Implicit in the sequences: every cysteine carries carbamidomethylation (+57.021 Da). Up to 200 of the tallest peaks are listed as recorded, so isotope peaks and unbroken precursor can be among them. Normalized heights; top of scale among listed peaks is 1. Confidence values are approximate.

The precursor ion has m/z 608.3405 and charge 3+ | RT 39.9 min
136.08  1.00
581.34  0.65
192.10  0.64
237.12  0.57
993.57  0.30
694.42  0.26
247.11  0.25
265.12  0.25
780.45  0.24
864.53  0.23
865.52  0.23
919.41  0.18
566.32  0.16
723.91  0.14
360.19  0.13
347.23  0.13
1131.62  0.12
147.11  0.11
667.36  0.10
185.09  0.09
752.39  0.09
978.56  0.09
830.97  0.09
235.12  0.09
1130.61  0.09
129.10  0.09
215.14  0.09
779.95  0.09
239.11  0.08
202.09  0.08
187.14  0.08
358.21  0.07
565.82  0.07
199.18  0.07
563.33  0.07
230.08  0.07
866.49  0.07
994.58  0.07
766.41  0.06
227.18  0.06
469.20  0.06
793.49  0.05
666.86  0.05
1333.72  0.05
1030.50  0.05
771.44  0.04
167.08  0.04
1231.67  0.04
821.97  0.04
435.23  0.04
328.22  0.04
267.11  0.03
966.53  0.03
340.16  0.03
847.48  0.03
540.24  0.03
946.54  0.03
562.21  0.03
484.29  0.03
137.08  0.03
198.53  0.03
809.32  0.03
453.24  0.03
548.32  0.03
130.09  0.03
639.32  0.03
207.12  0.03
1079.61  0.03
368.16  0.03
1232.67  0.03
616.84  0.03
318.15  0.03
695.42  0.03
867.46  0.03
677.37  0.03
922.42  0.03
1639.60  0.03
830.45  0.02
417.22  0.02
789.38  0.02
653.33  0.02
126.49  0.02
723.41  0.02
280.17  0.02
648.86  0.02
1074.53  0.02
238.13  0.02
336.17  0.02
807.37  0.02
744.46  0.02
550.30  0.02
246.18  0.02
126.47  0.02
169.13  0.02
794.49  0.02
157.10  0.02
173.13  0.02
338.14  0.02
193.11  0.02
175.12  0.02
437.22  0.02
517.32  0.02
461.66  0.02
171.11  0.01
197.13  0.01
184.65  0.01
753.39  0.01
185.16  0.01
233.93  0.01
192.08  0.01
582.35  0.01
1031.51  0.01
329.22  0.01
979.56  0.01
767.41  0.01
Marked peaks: y1-H2O 129.10; y1-NH3 130.09; Y immonium 136.08; Y immonium M+1 137.08; y1 147.11; internal AV 171.11; internal TL-CO 187.14; internal TL-H2O 197.13; internal LL-CO 199.18; internal PH-CO 207.12; internal TL 215.14; internal LL 227.18; internal PH 235.12; a2 237.12; a2 M+1 238.13; internal TH 239.11; y2 246.18; b2-H2O 247.11; b2 265.12; internal HE 267.11; internal PHT-H2O 318.15; internal TLL 328.22; y3-H2O 329.22; internal PHT 336.17; internal HEA 338.14; internal TTH 340.16; y3 347.23; b3-H2O 360.19; internal PHTV 435.23; internal HEAV 437.22; internal LTTH 453.24; internal TTHE 469.20; y4 484.29; y5-H2O 563.33; y10(2+) 565.82; y5 581.34; y12(2+) 666.86; y6 694.42; y13(2+) 723.41; y14-NH3(2+) 771.44; y14(2+) 779.95; y7 793.49; y7 M+1 794.49; y15-NH3(2+) 821.97; b7 830.45; y8 864.53; y9 993.57; y9 M+1 994.58; b9 1030.50; b9 M+1 1031.51; y10 1130.61; y11 1231.67; y11 M+1 1232.67
Putative peptide: YTLLTTHEAVLPHTVK
Certainty: 99%
Modified residues: none; Theoretical neutral mass: 1821.9989 Da; Cleavages seen: 14 of 15; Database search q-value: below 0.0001; Order not shown by the fragments: Y1-T2

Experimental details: Source organism: Sordaria macrospora. Sample details: strain: R19027 (wild type); genotype: wild type; genome: PRJNA391581; material: mycelium; time: 7 days; medium: BMM liquid medium; method: trypsin digestion, pH 8. The proteins underwent trypsin digestion.